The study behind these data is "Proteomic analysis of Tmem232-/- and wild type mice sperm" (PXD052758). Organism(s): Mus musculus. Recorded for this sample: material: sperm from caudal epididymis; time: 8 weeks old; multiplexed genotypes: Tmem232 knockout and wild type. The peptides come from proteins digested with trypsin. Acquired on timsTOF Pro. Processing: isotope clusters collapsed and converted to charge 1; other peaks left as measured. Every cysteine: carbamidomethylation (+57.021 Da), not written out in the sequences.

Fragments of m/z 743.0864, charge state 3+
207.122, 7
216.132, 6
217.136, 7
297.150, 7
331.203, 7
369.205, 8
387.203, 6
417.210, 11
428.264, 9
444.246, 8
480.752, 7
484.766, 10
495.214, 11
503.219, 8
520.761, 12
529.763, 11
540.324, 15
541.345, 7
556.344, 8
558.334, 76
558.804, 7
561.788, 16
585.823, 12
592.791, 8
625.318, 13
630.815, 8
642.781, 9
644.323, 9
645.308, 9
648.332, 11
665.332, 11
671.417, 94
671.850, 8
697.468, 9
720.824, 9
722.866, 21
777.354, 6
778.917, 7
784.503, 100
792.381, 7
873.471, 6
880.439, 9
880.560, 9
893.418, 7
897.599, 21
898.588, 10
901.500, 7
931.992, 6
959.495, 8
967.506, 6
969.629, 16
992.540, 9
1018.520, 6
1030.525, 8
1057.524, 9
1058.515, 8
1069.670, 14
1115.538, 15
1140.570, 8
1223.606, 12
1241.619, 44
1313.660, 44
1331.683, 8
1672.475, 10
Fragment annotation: 558.33: y5, 671.42: y6, 784.50: y7, 897.60: y8, 1069.67: y10, 216.13: b2, 1057.52: b9, 778.92: b14^2, 992.54: b18^2, 540.32: y5-H2O, 880.56: y8-NH3, 520.76: b9-NH3^2, 1140.57: b10-H2O, 1241.62: b11-H2O
Possible identities:
1) SKELHDLYATTAILLASRPK - 90%
PTMs: none | Monoisotopic mass: 2226.2372 Da | Share of listed intensity explained: 46% | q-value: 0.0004 | From protein: A disintegrin and metallopeptidase domain 4 (Adam4, Q8CGQ2) | Residues: 295-314 | Species: Mus musculus | Measured neutral mass: 2226.237 Da | Stretches of unproven order: S1-K2, E3-A9, T11-A12, A16-R18, P19-K20